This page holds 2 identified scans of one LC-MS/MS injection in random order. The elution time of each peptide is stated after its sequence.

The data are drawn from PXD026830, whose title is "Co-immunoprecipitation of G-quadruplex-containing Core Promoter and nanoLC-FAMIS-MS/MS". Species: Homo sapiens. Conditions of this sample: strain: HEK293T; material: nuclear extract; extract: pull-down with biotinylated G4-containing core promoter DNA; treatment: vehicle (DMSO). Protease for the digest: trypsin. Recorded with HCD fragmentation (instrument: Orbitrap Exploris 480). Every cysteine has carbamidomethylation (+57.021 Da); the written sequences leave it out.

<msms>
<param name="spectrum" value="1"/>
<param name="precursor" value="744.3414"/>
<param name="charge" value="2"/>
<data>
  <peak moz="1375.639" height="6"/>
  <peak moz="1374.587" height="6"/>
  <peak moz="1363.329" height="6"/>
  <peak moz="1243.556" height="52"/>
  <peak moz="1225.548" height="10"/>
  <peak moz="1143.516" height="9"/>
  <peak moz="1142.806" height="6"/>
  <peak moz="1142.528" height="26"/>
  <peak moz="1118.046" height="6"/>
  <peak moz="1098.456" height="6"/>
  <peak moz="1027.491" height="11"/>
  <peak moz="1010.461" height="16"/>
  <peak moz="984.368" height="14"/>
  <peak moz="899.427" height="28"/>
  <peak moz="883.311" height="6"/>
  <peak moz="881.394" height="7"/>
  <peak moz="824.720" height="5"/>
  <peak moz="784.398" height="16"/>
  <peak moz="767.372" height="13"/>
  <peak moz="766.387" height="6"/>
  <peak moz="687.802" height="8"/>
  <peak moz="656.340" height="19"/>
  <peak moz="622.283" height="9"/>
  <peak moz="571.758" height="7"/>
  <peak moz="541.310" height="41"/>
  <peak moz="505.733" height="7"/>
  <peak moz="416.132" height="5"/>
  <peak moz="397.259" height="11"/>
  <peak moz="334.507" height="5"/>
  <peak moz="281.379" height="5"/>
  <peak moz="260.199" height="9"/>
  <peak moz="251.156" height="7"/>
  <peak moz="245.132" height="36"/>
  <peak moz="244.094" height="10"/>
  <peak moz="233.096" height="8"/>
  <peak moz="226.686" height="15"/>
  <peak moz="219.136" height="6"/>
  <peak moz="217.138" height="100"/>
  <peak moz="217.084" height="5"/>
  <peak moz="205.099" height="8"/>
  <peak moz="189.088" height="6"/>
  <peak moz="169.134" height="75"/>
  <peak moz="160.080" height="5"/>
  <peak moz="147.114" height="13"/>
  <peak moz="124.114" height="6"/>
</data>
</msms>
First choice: IMTDQDQDGSHIK 0.99
Ion assignments: 147.114 -> y1 | 260.199 -> y2 | 397.259 -> y3 | 541.310 -> y5 | 656.340 -> y6 | 784.398 -> y7 | 899.427 -> y8 | 1027.491 -> y9 | 1142.528 -> y10 | 571.758 -> y10 2+ | 1243.556 -> y11 | 622.283 -> y11 2+ | 1374.587 -> y12 | 687.802 -> y12 2+ | 245.132 -> b2 | 766.387 -> y7-H2O | 767.372 -> y7-NH3 | 1010.461 -> y9-NH3 | 505.733 -> y9-NH3 2+ | 1225.548 -> y11-H2O | 217.138 -> a2 | 189.088 -> internal TD-CO | 205.099 -> internal MT-CO | 217.084 -> internal TD | 233.096 -> internal MT | 244.094 -> internal DQ
RT: 45.0 min

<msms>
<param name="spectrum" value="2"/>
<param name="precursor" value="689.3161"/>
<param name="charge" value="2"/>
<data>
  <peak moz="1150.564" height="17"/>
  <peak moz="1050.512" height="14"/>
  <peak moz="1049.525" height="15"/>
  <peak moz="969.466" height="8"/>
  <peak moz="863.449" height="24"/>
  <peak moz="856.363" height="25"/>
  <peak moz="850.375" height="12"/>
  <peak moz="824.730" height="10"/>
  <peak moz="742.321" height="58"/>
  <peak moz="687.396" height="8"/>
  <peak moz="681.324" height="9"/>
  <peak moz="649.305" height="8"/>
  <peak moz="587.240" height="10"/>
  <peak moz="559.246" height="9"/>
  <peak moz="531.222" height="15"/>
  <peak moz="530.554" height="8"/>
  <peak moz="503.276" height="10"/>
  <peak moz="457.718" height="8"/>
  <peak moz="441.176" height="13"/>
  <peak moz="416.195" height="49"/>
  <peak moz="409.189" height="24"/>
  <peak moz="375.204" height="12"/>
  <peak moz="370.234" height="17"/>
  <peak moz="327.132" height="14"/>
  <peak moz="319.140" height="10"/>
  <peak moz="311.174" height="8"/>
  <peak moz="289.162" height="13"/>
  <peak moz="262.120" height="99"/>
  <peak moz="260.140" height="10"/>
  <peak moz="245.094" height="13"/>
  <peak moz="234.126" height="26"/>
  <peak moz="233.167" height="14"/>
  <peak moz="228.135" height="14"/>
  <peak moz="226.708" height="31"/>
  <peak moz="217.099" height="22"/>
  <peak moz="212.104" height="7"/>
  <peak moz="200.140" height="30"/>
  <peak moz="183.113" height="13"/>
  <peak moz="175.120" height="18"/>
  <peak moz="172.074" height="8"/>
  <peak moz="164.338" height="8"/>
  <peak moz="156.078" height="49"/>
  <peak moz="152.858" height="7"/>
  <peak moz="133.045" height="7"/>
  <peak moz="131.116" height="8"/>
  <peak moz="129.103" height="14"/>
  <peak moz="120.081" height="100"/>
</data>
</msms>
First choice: FNFLNPNDPYH 0.99
Ion assignments: 156.078 -> y1 | 319.140 -> y2 | 416.195 -> y3 | 531.222 -> y4 | 742.321 -> y6 | 856.363 -> y7 | 262.120 -> b2 | 409.189 -> b3 | 245.094 -> b2-NH3 | 234.126 -> a2 | 200.140 -> internal LN-CO | 212.104 -> internal NP | 228.135 -> internal LN | 327.132 -> internal PND | 375.204 -> internal NFL | 441.176 -> internal NPND | 120.081 -> imm. F
RT: 104.3 min